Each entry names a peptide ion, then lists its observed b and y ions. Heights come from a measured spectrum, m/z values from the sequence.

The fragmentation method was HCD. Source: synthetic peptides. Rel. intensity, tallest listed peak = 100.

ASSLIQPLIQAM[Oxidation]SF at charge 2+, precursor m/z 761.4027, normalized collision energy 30
159.076[4%] <b(2)>; 166.086[23%] <y(1)>; 246.108[16%] <b(3)>; 253.118[42%] <y(2)>; 359.193[81%] <b(4)>;
400.154[24%] <y(3)>; 471.191[17%] <y(4)>; 472.277[51%] <b(5)>; 599.249[25%] <y(5)>; 600.335[29%] <b(6)>;
712.333[15%] <y(6)>; 810.472[10%] <b(8)>; 922.470[100%] <y(8)>; 1050.529[16%] <y(9)>; 1122.652[5%] <b(11)>

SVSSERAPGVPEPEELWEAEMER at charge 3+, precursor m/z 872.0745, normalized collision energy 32
175.119[15%] <y(1)>; 187.108[9%] <b(2)>; 304.162[4%] <y(2)>; 435.202[11%] <y(3)>; 485.751[3%] <b(10)++>;
534.278[3%] <b(11)++>; 564.245[9%] <y(4)>; 598.799[2%] <b(12)++>; 635.282[30%] <y(5)>; 646.315[7%] <b(6)>;
709.816[29%] <y(11)++>; 711.847[2%] <b(14)++>; 717.353[13%] <b(7)>; 764.324[36%] <y(6)>; 822.864[11%] <y(13)++>;
871.427[19%] <b(9)>; 950.404[66%] <y(7)>; 970.495[100%] <b(10)>; 1063.488[29%] <y(8)>; 1192.530[19%] <y(9)>;
1196.591[47%] <b(12)>; 1214.558[14%] <y(21)++>; 1321.573[7%] <y(10)>; 1418.626[43%] <y(11)>; 1422.686[3%] <b(14)>;
1547.668[4%] <y(12)>; 1551.729[3%] <b(15)>; 1644.721[8%] <y(13)>; 1664.813[2%] <b(16)>

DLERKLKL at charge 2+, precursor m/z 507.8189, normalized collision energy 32
132.102[6%] <y(1)>; 229.118[11%] <b(2)>; 260.197[27%] <y(2)>; 329.242[5%] <y(5)++>; 358.161[2%] <b(3)>;
373.281[3%] <y(3)>; 378.224[8%] <b(6)++>; 393.763[10%] <y(6)++>; 442.272[100%] <b(7)++>; 450.305[28%] <y(7)++>;
501.376[2%] <y(4)>; 514.262[8%] <b(4)>; 642.357[42%] <b(5)>; 657.477[7%] <y(5)>; 755.441[54%] <b(6)>;
786.520[17%] <y(6)>; 883.536[7%] <b(7)>

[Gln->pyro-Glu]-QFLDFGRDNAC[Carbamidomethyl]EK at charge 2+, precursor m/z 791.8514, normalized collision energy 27
147.113[16%] <y(1)>; 259.108[2%] <b(2)>; 276.155[11%] <y(2)>; 372.192[6%] <b(3)>; 436.186[12%] <y(3)>;
475.211[3%] <y(8)++>; 487.219[12%] <b(4)>; 507.223[5%] <y(4)>; 538.743[1%] <b(9)++>; 548.746[100%] <y(9)++>;
574.262[5%] <b(10)++>; 606.259[9%] <y(10)++>; 621.266[13%] <y(5)>; 634.287[2%] <b(5)>; 662.801[5%] <y(11)++>;
736.293[4%] <y(6)>; 847.410[3%] <b(7)>; 949.416[8%] <y(8)>; 962.437[11%] <b(8)>; 1076.480[7%] <b(9)>;
1096.484[5%] <y(9)>; 1147.517[14%] <b(10)>; 1211.511[3%] <y(10)>; 1307.547[14%] <b(11)>; 1436.590[16%] <b(12)>

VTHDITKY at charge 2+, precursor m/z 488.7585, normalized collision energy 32
182.081[74%] <y(1)>; 201.123[19%] <b(2)>; 310.176[30%] <y(2)>; 320.171[13%] <y(5)++>; 338.182[22%] <b(3)>;
388.701[100%] <y(6)++>; 411.224[15%] <y(3)>; 439.224[57%] <y(7)++>; 453.209[54%] <b(4)>; 524.308[8%] <y(4)>;
566.293[30%] <b(5)>; 639.335[36%] <y(5)>; 667.341[19%] <b(6)>; 776.394[35%] <y(6)>; 877.441[10%] <y(7)>

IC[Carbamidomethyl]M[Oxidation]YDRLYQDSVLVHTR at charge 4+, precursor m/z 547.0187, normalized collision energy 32
175.119[23%] <y(1)>; 207.116[26%] <y(3)++>; 242.154[2%] <y(6)+++>; 256.651[13%] <y(4)++>; 274.122[20%] <b(2)>;
276.167[19%] <y(2)>; 313.193[20%] <y(5)++>; 362.727[4%] <y(6)++>; 406.243[5%] <y(7)++>; 413.226[74%] <y(3)>;
428.178[6%] <b(6)++>; 463.756[3%] <y(8)++>; 484.720[4%] <b(7)++>; 512.294[83%] <y(4)>; 527.786[2%] <y(9)++>;
588.972[5%] <y(14)+++>; 625.378[100%] <y(5)>; 630.281[7%] <b(9)++>; 687.794[10%] <b(10)++>; 691.328[8%] <y(16)+++>;
724.446[20%] <y(6)>; 731.310[4%] <b(11)++>; 743.910[3%] <y(12)++>; 801.423[9%] <y(13)++>; 811.478[19%] <y(7)>;
855.349[8%] <b(6)>; 882.955[29%] <y(14)++>; 926.505[22%] <y(8)>; 955.450[5%] <b(15)++>; 956.473[5%] <y(15)++>;
1054.564[8%] <y(9)>; 1131.496[6%] <b(8)>

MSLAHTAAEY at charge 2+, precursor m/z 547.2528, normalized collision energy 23
182.081[88%] <y(1)>; 219.080[14%] <b(2)>; 311.124[11%] <y(2)>; 332.164[2%] <b(3)>; 356.676[1%] <b(7)++>;
382.161[5%] <y(3)>; 392.195[6%] <b(8)++>; 403.201[1%] <b(4)>; 438.217[1%] <y(8)++>; 456.716[39%] <b(9)++>;
540.260[5%] <b(5)>; 554.246[1%] <y(5)>; 641.308[5%] <b(6)>; 691.305[4%] <y(6)>; 712.345[14%] <b(7)>;
762.342[8%] <y(7)>; 783.382[43%] <b(8)>; 875.426[17%] <y(8)>; 912.424[100%] <b(9)>; 962.458[22%] <y(9)>

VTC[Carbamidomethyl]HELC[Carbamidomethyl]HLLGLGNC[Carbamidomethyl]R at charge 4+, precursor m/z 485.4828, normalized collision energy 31
175.119[8%] <y(1)>; 201.123[8%] <b(2)>; 225.100[3%] <y(3)++>; 253.611[1%] <y(4)++>; 310.153[3%] <y(5)++>;
335.150[20%] <y(2)>; 395.205[1%] <y(7)++>; 449.193[25%] <y(3)>; 506.214[100%] <y(4)>; 519.218[55%] <b(8)++>;
526.926[6%] <y(13)+++>; 575.760[29%] <b(9)++>; 580.269[6%] <y(14)+++>; 600.292[3%] <y(10)++>; 613.952[14%] <y(15)+++>;
619.298[15%] <y(5)>; 627.255[4%] <b(5)>; 632.302[11%] <b(10)++>; 656.834[3%] <y(11)++>; 660.813[39%] <b(11)++>;
676.320[87%] <y(6)>; 717.355[1%] <b(12)++>; 721.356[6%] <y(12)++>; 740.340[4%] <b(6)>; 789.404[58%] <y(7)>;
789.885[16%] <y(13)++>; 900.370[15%] <b(7)>; 902.488[11%] <y(8)>; 1037.429[7%] <b(8)>